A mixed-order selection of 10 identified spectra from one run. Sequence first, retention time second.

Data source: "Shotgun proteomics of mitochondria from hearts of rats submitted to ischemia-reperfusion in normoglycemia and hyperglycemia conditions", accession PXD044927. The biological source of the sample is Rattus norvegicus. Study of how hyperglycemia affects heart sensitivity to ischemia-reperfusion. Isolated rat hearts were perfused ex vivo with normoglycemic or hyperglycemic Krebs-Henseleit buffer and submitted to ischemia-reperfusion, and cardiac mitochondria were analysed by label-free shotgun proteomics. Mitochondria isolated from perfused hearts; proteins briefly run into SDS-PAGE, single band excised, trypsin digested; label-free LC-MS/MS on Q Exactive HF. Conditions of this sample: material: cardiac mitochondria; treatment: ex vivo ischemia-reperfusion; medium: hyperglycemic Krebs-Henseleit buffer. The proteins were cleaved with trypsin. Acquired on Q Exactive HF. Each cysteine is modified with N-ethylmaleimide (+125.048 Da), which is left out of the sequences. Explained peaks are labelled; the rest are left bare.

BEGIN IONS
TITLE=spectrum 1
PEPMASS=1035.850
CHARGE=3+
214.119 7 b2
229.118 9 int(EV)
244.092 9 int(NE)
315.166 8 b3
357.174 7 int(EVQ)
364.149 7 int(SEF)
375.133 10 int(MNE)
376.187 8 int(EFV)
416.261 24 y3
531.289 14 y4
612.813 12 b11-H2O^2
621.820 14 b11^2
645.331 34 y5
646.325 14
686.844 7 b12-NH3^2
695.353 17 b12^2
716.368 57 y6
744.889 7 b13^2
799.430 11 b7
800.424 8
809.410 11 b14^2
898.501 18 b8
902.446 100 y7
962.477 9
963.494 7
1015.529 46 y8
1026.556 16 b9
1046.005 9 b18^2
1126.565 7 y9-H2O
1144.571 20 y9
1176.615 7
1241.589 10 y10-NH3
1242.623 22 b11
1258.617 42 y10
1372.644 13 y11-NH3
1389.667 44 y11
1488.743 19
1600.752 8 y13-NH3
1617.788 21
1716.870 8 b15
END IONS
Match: VNTLNKEVQSEFVEVMNEIWANDQIR
Probability: 0.99
tR = 86.6 min

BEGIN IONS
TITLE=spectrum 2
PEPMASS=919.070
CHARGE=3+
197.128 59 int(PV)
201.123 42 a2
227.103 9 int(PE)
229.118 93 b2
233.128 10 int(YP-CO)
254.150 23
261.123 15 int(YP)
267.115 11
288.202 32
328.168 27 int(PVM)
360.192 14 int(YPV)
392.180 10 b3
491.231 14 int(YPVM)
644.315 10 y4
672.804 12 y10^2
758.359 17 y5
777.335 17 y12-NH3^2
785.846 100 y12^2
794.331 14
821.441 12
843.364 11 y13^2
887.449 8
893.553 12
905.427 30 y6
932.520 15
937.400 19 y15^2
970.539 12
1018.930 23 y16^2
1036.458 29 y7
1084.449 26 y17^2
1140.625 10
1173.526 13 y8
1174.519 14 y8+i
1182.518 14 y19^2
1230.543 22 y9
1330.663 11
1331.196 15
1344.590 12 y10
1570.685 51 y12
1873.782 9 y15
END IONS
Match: VEYPVMYSTDPENGHMFNCIQR
Probability: 0.99
tR = 71.0 min

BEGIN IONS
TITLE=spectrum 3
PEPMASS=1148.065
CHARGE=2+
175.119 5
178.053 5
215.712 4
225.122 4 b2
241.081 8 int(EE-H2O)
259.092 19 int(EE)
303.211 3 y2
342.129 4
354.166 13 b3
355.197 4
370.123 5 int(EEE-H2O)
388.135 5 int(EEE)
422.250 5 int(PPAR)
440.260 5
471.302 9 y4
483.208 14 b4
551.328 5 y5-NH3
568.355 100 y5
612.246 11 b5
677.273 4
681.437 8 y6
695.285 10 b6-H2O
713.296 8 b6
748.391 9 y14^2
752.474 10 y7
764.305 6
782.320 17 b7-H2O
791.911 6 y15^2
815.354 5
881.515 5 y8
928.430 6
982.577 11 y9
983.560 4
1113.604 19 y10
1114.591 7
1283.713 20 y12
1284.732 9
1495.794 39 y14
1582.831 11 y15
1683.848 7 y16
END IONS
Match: [Gln->pyro-Glu]-QLEEETSPDGIMTEALPPARK
Probability: 0.99
tR = 71.9 min

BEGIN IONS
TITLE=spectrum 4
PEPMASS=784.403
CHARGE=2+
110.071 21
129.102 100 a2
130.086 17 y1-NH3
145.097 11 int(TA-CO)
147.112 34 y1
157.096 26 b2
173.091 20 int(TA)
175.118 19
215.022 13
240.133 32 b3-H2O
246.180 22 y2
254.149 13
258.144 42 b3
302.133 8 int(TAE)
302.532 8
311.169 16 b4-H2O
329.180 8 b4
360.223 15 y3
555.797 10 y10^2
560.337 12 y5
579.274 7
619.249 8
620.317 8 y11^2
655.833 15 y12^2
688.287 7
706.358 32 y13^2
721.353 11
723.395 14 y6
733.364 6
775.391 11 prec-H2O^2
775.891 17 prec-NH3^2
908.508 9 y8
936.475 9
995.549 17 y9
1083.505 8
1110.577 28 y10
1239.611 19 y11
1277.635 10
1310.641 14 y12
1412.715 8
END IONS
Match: GVTAEDSGKYSINVK
Probability: 0.99
tR = 29.3 min

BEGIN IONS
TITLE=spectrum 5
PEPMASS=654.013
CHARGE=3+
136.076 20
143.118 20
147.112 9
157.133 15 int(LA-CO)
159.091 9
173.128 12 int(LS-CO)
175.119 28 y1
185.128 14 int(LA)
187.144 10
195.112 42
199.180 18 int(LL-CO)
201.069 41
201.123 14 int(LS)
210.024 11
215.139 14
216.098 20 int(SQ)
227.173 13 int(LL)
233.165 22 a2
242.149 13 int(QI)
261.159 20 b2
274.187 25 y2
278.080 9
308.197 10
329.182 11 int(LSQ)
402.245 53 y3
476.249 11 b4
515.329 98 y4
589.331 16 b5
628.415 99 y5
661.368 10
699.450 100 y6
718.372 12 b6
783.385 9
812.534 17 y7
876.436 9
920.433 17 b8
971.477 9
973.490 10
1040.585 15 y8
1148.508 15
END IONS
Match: FLSQIESDCLALLQVR
Probability: 0.99
tR = 86.6 min

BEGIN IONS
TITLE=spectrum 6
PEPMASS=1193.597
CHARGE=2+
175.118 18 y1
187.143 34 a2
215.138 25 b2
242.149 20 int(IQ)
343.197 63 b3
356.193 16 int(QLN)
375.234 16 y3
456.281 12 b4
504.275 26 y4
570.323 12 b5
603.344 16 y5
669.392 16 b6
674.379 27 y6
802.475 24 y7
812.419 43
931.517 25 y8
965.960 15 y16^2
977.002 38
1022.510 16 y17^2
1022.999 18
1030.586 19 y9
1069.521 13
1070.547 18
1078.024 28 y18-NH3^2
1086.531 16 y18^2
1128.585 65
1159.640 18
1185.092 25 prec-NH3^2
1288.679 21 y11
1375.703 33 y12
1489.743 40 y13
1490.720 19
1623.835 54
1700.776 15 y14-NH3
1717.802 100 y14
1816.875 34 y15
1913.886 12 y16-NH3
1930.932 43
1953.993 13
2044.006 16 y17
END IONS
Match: TIQLNVCNSEEVEKAVETVR
Probability: 0.99
tR = 73.8 min

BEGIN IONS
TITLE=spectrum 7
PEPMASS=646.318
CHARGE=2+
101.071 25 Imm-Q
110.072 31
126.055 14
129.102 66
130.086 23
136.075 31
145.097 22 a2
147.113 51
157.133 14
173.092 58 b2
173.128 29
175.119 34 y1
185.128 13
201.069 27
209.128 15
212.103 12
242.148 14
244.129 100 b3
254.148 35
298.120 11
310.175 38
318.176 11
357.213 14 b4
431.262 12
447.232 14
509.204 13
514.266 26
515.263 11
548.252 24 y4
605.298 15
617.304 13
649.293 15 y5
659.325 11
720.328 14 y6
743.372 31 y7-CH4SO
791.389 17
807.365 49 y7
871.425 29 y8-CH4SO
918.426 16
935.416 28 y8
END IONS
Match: TAALQSATPM[Oxidation]ER
Probability: 0.99
tR = 19.1 min

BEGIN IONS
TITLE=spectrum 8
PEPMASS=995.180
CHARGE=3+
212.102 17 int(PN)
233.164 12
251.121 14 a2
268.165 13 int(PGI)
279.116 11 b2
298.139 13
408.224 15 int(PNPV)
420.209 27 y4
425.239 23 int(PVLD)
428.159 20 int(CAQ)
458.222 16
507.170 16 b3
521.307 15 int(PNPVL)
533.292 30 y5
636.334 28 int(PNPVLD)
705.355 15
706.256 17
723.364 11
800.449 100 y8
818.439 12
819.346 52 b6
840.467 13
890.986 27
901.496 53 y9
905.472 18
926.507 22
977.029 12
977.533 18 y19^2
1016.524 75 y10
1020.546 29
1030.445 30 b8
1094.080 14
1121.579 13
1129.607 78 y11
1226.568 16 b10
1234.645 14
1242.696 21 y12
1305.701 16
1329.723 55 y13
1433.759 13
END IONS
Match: FMCAQLPNPVLDSISIIDTPGILSGEK
Probability: 0.99
Probably co-isolated: SGELAVQALEQFATVVEAK (2+, m/z 995.53): 458.22: b5, 1121.58: y10, 1305.70: y12, 1433.76: y13
tR = 90.1 min

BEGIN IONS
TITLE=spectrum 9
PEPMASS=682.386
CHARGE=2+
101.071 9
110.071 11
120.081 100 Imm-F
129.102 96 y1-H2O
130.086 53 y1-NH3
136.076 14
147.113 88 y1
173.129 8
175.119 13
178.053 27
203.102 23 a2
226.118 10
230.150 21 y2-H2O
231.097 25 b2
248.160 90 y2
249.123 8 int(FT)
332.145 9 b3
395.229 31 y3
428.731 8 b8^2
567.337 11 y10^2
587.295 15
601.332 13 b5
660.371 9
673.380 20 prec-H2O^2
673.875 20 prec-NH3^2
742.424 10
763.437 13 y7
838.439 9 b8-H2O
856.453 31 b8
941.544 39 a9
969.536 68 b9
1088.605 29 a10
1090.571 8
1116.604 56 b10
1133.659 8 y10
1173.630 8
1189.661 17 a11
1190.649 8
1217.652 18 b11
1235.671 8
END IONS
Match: TETIRPASIFTK
Probability: 0.99
tR = 40.5 min

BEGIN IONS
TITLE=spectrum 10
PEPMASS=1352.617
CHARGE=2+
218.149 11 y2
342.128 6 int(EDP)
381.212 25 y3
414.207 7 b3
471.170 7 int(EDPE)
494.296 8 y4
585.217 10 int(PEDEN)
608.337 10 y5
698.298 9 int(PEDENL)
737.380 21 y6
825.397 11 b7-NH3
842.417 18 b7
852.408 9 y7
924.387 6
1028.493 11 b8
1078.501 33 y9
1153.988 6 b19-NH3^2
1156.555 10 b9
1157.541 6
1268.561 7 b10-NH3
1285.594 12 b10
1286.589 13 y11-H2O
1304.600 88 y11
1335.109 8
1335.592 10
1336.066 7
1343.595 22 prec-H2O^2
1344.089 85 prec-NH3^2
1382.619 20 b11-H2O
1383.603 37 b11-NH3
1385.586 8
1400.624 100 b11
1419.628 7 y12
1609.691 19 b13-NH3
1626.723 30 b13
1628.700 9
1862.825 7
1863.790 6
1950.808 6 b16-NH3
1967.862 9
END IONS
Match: QREPTMVWQEDPEPEDENLYAK
Probability: 0.99
tR = 55.0 min